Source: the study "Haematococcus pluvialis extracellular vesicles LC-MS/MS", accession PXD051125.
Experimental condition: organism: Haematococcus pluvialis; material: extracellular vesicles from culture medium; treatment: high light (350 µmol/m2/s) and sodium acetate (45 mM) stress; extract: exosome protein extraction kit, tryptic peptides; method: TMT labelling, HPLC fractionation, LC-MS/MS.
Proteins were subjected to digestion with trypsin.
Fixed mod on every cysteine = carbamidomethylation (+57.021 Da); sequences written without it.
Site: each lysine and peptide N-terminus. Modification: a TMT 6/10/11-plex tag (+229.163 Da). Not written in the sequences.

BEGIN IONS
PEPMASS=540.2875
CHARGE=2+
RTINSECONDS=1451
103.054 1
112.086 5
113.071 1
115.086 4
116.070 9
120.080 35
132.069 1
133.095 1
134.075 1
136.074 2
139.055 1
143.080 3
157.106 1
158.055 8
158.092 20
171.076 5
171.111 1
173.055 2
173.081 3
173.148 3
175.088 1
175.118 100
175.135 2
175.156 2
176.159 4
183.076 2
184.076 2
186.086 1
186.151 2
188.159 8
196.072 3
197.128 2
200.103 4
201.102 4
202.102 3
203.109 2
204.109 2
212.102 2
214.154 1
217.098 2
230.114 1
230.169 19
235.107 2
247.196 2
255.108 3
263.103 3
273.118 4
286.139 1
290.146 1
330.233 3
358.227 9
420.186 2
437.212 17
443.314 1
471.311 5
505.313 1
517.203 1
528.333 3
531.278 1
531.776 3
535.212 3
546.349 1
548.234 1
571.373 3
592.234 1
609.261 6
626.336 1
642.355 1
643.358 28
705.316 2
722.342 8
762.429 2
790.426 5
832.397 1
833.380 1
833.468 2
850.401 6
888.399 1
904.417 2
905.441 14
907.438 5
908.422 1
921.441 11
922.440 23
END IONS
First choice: QLGDFDR
Reliability: 0.99
Also possible: none
Modified residues: only the fixed ones
Formula: C44[13C]4H75N12[15N]O15
Share of listed intensity explained: 63%
Backbone bonds with an ion: 6 of 6
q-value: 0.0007
Neutral mass: 1078.560 Da
Order not fixed by the main ion series: none
Peak labels:
112.086,R-NH3 immonium
120.080,F immonium
157.106,y1-H2O
158.092,y1-NH3
171.111,LG internal
173.055,GD internal
175.118,y1
230.169,tag ion
235.107,DF-CO internal
263.103,DF internal
273.118,y2-NH3
286.139,LGD internal
290.146,y2
330.233,a1
358.227,b1
420.186,y3-NH3
437.212,y3
443.314,a2
471.311,b2
528.333,b3
531.278,p-H2O²⁺
531.776,p-NH3²⁺
535.212,y4-NH3
592.234,y5-NH3
609.261,y5
626.336,b4-NH3
643.358,b4
705.316,y6-NH3
722.342,y6
762.429,a5
790.426,b5